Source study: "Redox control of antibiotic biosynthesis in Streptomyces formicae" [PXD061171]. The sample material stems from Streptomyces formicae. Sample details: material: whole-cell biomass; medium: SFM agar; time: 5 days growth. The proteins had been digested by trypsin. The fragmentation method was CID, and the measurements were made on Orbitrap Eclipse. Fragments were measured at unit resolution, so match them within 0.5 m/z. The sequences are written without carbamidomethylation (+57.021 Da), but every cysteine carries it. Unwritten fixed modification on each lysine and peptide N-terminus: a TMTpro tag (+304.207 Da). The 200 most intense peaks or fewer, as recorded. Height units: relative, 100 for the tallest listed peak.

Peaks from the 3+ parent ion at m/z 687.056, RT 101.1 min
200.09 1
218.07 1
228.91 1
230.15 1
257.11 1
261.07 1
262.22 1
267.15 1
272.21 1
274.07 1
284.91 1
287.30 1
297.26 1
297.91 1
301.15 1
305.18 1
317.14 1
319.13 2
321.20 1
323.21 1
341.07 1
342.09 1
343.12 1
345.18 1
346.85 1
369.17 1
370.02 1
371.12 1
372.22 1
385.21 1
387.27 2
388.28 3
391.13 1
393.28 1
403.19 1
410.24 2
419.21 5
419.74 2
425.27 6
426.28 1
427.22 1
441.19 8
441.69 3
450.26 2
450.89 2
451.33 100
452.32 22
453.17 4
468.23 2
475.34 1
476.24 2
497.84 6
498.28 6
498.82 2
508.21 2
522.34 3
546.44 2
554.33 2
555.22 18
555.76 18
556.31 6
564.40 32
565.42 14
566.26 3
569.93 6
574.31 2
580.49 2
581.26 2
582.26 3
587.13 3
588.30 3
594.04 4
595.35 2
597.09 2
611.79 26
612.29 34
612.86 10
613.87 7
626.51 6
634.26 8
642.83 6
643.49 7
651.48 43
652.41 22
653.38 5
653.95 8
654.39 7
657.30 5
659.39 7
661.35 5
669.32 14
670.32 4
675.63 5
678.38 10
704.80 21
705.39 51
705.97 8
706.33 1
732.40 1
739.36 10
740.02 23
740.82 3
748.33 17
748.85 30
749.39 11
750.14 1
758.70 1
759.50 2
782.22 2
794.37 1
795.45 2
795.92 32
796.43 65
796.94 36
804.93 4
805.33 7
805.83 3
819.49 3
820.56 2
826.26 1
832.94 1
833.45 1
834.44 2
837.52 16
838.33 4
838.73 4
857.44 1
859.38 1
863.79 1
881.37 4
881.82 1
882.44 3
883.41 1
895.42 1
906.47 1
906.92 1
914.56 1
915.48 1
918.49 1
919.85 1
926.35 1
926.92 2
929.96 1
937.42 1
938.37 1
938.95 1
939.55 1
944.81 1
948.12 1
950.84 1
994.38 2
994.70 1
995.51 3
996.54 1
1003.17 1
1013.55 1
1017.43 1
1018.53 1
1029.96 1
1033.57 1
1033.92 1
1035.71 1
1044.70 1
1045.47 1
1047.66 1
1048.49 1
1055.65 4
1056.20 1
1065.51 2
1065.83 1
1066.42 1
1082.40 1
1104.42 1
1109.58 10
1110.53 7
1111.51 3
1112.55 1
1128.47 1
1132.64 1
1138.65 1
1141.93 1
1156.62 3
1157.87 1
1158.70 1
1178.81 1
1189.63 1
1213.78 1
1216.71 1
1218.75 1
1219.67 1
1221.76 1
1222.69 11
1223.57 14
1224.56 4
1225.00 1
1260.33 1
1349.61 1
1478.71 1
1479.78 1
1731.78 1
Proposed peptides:
1) YGCPVLDLWSLK (secure, 99%)
Elemental formula: C84[13C]14H153N17[15N]4O24S; Calculated mass: 2058.1469 Da; Share of listed intensity explained: 46%; Bonds covered: 8 of 11; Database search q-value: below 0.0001; Organism: Streptomyces formicae; Observed mass: 2058.146 Da; Order taken from the database: G2-V5
Peaks accounted for: y1 at 451.33; y1 13C at 452.32; b6 2+ at 497.84; b7 2+ at 555.22; y2 at 564.40; y2 13C at 565.42; b8 2+ at 612.29; y3 at 651.48; y3 13C at 652.41; a3 at 657.30; b9 2+ at 704.80; b10-H2O 2+ at 739.36; b10 2+ at 748.85; y11 2+ at 796.43; b11 2+ at 804.93; y4-H2O at 819.49; y4-H2O 13C at 820.56; y4 at 837.52; y4 13C at 838.33; b5 at 881.37; b7 at 1109.58; b7 13C at 1110.53; b8 at 1222.69